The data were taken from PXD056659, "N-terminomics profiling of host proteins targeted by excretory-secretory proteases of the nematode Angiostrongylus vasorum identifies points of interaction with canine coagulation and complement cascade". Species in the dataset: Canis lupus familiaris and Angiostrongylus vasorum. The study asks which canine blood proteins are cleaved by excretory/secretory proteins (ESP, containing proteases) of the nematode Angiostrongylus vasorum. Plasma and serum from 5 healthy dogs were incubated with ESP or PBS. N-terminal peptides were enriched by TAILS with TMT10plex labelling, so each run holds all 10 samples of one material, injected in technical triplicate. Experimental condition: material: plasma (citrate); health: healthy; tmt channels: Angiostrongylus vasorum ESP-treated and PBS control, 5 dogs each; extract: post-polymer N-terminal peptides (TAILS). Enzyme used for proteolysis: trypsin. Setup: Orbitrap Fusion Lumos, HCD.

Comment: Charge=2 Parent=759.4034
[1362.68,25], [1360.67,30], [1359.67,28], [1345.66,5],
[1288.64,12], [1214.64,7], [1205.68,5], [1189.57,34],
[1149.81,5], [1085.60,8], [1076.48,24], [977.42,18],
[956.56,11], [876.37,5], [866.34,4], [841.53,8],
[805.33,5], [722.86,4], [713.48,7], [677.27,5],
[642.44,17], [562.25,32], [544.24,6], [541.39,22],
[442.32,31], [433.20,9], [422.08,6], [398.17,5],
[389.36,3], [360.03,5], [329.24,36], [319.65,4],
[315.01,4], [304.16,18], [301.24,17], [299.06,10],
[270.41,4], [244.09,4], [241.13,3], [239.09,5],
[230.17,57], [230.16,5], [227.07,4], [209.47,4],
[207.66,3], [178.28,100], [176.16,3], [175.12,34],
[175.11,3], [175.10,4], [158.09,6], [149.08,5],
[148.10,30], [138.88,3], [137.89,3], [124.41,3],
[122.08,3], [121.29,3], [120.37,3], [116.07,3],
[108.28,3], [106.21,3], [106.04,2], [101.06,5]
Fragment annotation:
y1	175.12
y2	304.16
y3	433.20
y4	562.25
y5	677.27
y6	805.33
y7	876.37
y8	977.42
y9	1076.48
y10	1189.57
b1	329.24
b2	442.32
b3	541.39
b4	642.44
b5	713.48
b6	841.53
b7	956.56
b8	1085.60
b9	1214.64
y1-NH3	158.09
y4-H2O	544.24
a1	301.24
int QD	244.09
tag ion	230.17
Sequences that fit:
  (tmt)-VLVTAQDEEER, 99%
PTMs: a TMT 6/10/11-plex tag on the N-terminus; Molecular formula: C61[13C]4H109N16[15N]O24; Precursor mass error: -0.9 ppm; Cleavages seen: 10 of 10; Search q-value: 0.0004; Termini: one end was not made by the enzyme